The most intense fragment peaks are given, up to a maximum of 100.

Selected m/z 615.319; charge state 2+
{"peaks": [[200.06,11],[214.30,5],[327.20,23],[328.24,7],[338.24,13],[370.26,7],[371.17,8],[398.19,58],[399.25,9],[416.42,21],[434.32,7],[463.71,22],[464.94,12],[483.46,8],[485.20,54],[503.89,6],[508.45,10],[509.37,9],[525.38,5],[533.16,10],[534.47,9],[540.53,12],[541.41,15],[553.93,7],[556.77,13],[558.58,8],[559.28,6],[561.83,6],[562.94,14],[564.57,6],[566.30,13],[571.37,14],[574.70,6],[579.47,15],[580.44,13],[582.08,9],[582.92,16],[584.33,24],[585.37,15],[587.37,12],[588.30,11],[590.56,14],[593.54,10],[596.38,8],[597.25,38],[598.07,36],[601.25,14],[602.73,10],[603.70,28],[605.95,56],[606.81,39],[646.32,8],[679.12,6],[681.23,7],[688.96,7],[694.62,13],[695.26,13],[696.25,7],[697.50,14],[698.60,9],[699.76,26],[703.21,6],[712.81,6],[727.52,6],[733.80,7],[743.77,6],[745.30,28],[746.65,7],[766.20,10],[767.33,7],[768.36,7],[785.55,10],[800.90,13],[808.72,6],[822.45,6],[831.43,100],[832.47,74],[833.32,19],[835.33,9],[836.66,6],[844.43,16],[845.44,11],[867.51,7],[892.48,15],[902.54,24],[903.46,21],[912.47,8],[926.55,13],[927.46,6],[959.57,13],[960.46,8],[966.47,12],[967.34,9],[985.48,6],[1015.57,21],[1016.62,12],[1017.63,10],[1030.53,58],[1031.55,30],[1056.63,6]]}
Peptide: AQADFLVFYR
Confidence: 99%
Modifications: none | Formula: C59H84N14O15 | Theoretical neutral mass: 1228.6241 Da | Share of listed intensity explained: 25% | Bonds covered: 7 of 9 | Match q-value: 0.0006 | Precursor neutral mass: 1228.623 Da
Identified fragments: 338.24 -> y2, 485.20 -> y3, 584.33 -> y4, 697.50 -> y5, 844.43 -> y6, 959.57 -> y7, 1030.53 -> y8, 200.06 -> b2, 533.16 -> b5, 646.32 -> b6, 745.30 -> b7, 892.48 -> b8, 566.30 -> y4-H2O, 605.95 -> precursor-H2O++, 845.44 -> y6 M+1, 960.46 -> y7 M+1, 1031.55 -> y8 M+1

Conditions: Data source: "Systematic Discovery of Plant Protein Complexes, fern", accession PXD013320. Species sampled: Ceratopteris richardii. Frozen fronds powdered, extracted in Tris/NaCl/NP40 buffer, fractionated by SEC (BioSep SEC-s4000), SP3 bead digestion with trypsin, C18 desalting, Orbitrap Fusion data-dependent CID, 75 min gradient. Experimental condition: run type: fraction series; material: frond extract; extract: native extract, size exclusion chromatography. Protein cleavage by trypsin. These spectra were measured on Orbitrap Fusion. Expect fragment mass errors of up to 0.5 m/z.